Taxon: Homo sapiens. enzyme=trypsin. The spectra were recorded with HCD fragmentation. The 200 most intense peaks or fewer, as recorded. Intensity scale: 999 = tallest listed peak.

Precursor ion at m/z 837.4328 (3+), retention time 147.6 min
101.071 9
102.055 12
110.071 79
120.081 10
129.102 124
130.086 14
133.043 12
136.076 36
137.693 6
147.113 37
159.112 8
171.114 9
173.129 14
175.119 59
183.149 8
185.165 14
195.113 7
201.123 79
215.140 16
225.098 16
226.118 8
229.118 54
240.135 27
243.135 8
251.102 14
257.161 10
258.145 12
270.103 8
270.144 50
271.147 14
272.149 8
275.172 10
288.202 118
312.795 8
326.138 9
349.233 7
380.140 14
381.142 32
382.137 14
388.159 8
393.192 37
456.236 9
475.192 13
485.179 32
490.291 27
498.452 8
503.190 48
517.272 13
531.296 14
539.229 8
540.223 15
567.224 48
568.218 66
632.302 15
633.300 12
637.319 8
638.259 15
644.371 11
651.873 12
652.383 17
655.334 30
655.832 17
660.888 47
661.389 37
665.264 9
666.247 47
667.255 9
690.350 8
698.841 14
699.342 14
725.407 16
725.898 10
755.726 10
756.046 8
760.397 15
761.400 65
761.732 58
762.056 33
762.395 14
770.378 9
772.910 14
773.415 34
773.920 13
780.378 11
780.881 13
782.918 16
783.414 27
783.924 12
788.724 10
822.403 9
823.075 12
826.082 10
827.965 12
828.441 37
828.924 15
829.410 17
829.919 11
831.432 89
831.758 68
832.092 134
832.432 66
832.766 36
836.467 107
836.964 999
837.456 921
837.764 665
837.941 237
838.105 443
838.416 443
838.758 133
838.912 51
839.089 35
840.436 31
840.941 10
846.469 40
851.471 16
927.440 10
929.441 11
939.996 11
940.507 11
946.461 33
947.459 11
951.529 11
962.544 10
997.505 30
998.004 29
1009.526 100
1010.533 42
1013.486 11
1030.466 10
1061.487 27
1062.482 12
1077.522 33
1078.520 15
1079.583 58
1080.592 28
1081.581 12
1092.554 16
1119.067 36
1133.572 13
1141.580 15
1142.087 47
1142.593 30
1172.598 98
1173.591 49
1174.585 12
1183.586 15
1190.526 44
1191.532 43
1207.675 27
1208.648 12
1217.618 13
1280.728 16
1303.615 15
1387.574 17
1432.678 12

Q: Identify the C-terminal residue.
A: K (lysine).

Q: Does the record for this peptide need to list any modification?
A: Nope.

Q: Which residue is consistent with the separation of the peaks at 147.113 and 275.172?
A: Observed difference: 128.059. Matching residue: glutamine (Q). Residue mass: 128.059.

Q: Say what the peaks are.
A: 147.11 y1; 275.17 y2; 517.27 y4; 632.30 y5; 760.40 y6; 831.43 y7; 946.46 y8; 1061.49 y9; 1190.53 y10; 1303.62 y11; 780.38 y13²⁺; 1141.58 y19²⁺; 761.40 y19³⁺; 229.12 b2; 951.53 b8; 1079.58 b9; 1207.68 b10; 660.89 b11²⁺; 725.41 b12²⁺; 782.92 b13²⁺; 840.44 b14²⁺; 940.00 b16²⁺; 997.51 b17²⁺; 129.10 y1-H2O; 130.09 y1-NH3; 257.16 y2-H2O; 258.15 y2-NH3; 929.44 y8-NH3; 531.30 b9-H2O²⁺; 651.87 b11-H2O²⁺; 652.38 b11-NH3²⁺; 201.12 a2; 101.07 immonium Q; 102.06 immonium E; 633.30 y5 M+1; 661.39 b11²⁺ M+1; 761.73 y19³⁺ M+1; 780.88 y13²⁺ M+1; 783.41 b13²⁺ M+1; 832.43 y7 M+1; 840.94 b14²⁺ M+1; 947.46 y8 M+1; 998.00 b17²⁺ M+1; 1062.48 y9 M+1; 1080.59 b9 M+1; 1191.53 y10 M+1

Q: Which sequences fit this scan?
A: VEPLRNELQKLEDDAKDNQQK (prob. 99%)